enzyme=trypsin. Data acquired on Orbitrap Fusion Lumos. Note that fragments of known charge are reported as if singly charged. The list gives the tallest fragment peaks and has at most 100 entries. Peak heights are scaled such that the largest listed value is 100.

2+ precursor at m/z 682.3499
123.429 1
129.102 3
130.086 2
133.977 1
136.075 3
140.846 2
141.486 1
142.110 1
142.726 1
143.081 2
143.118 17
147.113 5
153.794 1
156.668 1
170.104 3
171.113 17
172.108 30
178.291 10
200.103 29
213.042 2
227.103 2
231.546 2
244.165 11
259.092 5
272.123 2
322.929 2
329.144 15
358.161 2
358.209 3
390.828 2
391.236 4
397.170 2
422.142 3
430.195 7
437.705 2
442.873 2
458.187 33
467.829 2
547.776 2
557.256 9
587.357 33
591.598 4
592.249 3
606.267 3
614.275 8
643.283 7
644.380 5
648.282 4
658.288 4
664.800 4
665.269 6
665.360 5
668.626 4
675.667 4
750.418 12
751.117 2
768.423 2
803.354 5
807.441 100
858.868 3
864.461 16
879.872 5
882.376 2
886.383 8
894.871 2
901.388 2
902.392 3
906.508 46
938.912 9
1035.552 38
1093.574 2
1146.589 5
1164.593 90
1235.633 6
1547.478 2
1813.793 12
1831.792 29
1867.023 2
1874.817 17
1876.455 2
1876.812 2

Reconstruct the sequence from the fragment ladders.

The precursor, m/z 682.3499 with charge state 2+, has neutral mass 1362.685 Da.

From a start of water plus a proton (19.018), the y ions read from the C-terminal end:
y1 147.113: +128.095 = K
y3 391.236: +244.123 = a gap that fits F + P, or L/I + M (order open)
y5 587.357: +196.121 = a gap that fits P + V (order open)
y6 750.418: +163.061 = Y
y7 807.441: +57.023 = G
y8 906.508: +99.067 = V
y9 1035.552: +129.044 = E
y10 1164.593: +129.041 = E
y11 1235.633: +71.040 = A
Spacing between the final y ion and MH+: 128.06 = A with the terminal +57.02

The b series goes from the N-terminus, and its starting value is a proton (1.007):
b2 200.103: +199.096 = a gap that fits A + Q (order open)
b3 329.144: +129.041 = E
b4 458.187: +129.043 = E
b5 557.256: +99.069 = V
b6 614.275: +57.019 = G

Together the steps give [Carbamidomethyl]-AAEEVGY{196.121}{244.123}K, with each open stretch written as its mass.

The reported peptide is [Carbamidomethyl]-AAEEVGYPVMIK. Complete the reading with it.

Gap 196.121 -> PV (196.121)
Gap 244.123 -> MI (244.125)
The peptide's calculated mass is 1362.685 Da.

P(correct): 85%
Ions assigned: 129.10 (y1-H2O) | 130.09 (y1-NH3) | 136.08 (immonium Y) | 147.11 (y1) | 172.11 (a2) | 200.10 (b2) | 259.09 (internal EE) | 329.14 (b3) | 358.16 (internal EEV) | 391.24 (y3) | 430.20 (a4) | 458.19 (b4) | 557.26 (b5) | 587.36 (y5) | 614.28 (b6) | 750.42 (y6) | 807.44 (y7) | 906.51 (y8) | 1035.55 (y9) | 1146.59 (y10-H2O) | 1164.59 (y10) | 1235.63 (y11)